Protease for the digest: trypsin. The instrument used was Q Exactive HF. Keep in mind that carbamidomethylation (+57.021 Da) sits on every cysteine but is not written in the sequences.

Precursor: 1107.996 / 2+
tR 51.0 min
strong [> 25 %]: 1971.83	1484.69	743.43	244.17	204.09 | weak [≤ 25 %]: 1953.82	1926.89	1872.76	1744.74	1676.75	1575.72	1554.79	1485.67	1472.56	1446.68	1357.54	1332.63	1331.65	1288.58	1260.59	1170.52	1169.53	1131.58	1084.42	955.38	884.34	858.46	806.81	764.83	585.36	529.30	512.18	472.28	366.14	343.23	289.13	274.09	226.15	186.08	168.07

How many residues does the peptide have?
A total of 19 residues.

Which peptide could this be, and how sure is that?
KCSYTEDAQ(deam)CIDGTIEVPK - 0.99

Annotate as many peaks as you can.
226.15,y2-18
244.17,y2
289.13,b2
343.23,y3
472.28,y4
585.36,y5
743.43,y7
806.81,b14-18^2+
858.46,y8
884.34,b7
955.38,b8
1084.42,b9
1131.58,y10
1331.65,y12
1357.54,b11
1446.68,y13
1472.56,b12
1575.72,y14
1676.75,y15
1872.76,b16
1953.82,b17-18
1971.83,b17

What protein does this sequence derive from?
Beta-2-glycoprotein 1 (APOH, P02749), residues 306 to 324.

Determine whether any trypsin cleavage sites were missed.
Cleavage did not occur after K1; the total is 1.